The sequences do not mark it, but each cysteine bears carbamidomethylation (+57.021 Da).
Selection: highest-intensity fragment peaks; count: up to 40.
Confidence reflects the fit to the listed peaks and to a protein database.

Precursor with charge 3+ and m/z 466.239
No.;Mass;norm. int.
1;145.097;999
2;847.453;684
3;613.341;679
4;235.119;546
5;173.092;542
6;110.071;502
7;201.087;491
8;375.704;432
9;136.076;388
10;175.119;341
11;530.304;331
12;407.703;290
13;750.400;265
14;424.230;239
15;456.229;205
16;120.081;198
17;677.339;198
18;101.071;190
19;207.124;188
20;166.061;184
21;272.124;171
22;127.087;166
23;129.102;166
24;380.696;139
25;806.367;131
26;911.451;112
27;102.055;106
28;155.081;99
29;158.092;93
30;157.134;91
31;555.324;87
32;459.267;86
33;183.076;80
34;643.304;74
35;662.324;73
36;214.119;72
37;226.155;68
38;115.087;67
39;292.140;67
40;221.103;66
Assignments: y(1)+ at 175.119, y(4)+ at 459.267, y(5)+ at 530.304, y(6)+ at 677.339, y(7)++ at 407.703, y(8)+ at 911.451, y(8)++ at 456.229, b(2)+ at 173.092, y(1)-NH3+ at 158.092, y(6)-CH4SO+ at 613.341, y(7)-CH4SO+ at 750.400, y(7)-CH4SO++ at 375.704, y(8)-CH4SO+ at 847.453, y(8)-CH4SO++ at 424.230, b(2)-H2O+ at 155.081, a(2)+ at 145.097, int AEA at 272.124, imm. E at 102.055, imm. H at 110.071
Leading candidate: TAEALPHM[Oxidation]ANLGR (secure)
Modified residues: oxidation on M8 | Molecular formula: C58H97N19O19S | Backbone bonds with an ion: 7 of 12 | Observed mass: 1395.695 Da | Cleavage: one end was not made by the enzyme | Order taken from the database: T1-A2, E3-L5, N10-G12

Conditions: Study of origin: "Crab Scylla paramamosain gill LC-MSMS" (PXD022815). The origin of the sample is Scylla paramamosain. The digest was prepared with trypsin. Tandem mass spectra were obtained on Orbitrap Fusion Lumos by means of HCD fragmentation.